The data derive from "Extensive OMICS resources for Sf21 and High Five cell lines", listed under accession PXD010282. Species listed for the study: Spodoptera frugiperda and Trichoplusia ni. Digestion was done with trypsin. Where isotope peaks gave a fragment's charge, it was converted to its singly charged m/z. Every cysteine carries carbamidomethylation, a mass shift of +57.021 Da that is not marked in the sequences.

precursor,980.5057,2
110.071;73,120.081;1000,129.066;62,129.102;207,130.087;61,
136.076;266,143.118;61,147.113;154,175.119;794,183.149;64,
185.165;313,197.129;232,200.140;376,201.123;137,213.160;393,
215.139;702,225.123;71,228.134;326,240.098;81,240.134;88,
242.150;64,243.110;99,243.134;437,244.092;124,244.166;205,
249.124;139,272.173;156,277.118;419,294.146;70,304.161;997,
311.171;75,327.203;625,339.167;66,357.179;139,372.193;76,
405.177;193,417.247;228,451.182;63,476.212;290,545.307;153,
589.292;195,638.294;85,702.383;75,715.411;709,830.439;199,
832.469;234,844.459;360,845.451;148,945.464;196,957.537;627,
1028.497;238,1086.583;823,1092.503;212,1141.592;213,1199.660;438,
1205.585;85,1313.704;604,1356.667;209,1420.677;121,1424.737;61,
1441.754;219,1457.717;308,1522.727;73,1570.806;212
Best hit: EIFEQNLELEGLQLER, probability 99%
Chemical formula: C86H138N22O30
Theoretical neutral mass: 1958.9949 Da
Precursor error: +1.0 ppm
Matched intensity: 62%
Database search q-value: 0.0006
Neutral mass: 1958.997 Da
Residues whose order the peaks leave open: E1-I2, G11-L12
Explained peaks:
m/z 120.08: Imm-F
m/z 175.12: y1
m/z 200.14: internal NL-CO
m/z 215.14: a2
m/z 225.12: b2-H2O
m/z 228.13: internal NL
m/z 242.15: internal LQ
m/z 243.11: internal QN
m/z 243.13: b2
m/z 249.12: internal FE-CO
m/z 277.12: internal FE
m/z 304.16: y2
m/z 339.17: internal NLE-H2O
m/z 357.18: internal NLE
m/z 372.19: b3-H2O
m/z 405.18: internal FEQ
m/z 417.25: y3
m/z 545.31: y4
m/z 715.41: y6
m/z 844.46: y7
m/z 957.54: y8
m/z 1086.58: y9
m/z 1199.66: y10
m/z 1313.70: y11
m/z 1424.74: y12-NH3
m/z 1441.75: y12
m/z 1570.81: y13